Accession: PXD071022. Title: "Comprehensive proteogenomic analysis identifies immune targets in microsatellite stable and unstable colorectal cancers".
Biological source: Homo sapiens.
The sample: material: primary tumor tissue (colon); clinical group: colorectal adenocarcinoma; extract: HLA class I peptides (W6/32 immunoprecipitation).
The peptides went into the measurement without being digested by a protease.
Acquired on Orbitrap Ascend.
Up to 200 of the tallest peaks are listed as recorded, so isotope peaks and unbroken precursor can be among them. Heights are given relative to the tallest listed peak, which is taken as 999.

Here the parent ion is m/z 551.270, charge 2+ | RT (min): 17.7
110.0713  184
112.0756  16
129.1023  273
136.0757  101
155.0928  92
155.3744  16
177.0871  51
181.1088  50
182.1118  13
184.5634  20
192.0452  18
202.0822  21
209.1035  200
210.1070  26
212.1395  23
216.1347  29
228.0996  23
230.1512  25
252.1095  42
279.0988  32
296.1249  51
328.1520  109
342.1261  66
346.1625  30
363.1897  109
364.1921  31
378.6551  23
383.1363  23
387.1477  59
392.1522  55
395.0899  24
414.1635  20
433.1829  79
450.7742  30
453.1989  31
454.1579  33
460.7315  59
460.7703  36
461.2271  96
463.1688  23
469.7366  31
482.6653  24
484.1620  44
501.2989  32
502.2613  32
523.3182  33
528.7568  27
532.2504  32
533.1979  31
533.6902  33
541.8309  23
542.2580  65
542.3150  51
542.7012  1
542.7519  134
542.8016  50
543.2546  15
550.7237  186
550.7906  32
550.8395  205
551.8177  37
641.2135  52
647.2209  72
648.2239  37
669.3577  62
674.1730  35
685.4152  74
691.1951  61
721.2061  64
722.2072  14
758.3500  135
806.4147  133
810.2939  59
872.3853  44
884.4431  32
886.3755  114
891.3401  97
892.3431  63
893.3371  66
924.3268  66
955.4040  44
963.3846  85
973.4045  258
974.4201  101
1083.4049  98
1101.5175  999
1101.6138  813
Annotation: H immonium (110.0713); Y immonium (136.0757); b2-18 (212.1395); b2 (230.1512); y2-17 (279.0988); y2 (296.1249); y3 (433.1829); b8^2 (460.7315); y4 (532.2504); parent-18^2 (542.2580); parent-17^2 (542.7519); parent-17^2 M+1 (543.2546); b6 (669.3577); y6 (758.3500); b7 (806.4147); y7 (872.3853)
Candidate peptides:
#1 KTNPEVHNY, 99%
Modified residues: none; Chemical formula: C48H72N14O16; Theoretical neutral mass: 1100.5251 Da; Share of listed intensity explained: 17%; Bonds covered: 6 of 8; Protein: Band 4.1-like protein 4B (EPB41L4B, Q9H329); Residues: 439-447; Species: Homo sapiens; Neutral mass: 1100.525 Da; Stretches of unproven order: K1-T2, P4-E5